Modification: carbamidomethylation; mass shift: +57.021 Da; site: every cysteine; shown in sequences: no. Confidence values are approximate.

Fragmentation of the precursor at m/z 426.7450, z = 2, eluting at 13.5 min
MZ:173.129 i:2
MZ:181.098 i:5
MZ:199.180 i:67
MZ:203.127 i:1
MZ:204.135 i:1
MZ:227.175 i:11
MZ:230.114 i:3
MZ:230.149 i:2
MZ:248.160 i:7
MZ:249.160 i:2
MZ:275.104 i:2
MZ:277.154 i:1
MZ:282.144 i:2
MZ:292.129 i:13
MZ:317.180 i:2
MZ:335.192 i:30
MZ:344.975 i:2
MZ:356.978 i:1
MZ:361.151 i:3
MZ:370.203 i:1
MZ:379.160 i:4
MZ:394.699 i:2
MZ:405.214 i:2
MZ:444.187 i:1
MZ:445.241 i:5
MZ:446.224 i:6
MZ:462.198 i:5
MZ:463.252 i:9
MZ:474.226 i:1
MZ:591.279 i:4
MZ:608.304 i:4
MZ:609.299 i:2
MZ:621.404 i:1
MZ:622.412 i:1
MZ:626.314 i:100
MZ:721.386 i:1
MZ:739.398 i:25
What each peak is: 248.160 y(2) +TK, 335.192 y(3) +S, 463.252 y(4) +Q, 626.314 y(5) +Y, 739.398 y(6) +I, 370.203 y(6)^2+, 227.175 b(2) +LI, 230.149 y(2)-H2O, 317.180 y(3)-H2O, 445.241 y(4)-H2O, 446.224 y(4)-NH3, 608.304 y(5)-H2O, 721.386 y(6)-H2O, 199.180 a(2), 249.160 int IY-CO, 277.154 int IY, 292.129 int YQ, 361.151 int YQS-H2O, 379.160 int YQS, 405.214 int IYQ
Plausible peptides: {"LIYQSTK": "secure, 98%"}
PTMs: none | Monoisotopic mass: 851.4753 Da | Explained intensity: 89% | Bond coverage: 5 of 6 | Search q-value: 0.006

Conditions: Taxonomy: Nicotiana benthamiana. The sample: material: leaf; treatment: biotin labelling; time: 2 h; extract: streptavidin enrichment of biotinylated proteins. Digest: trypsin. Measured on Q Exactive (HCD).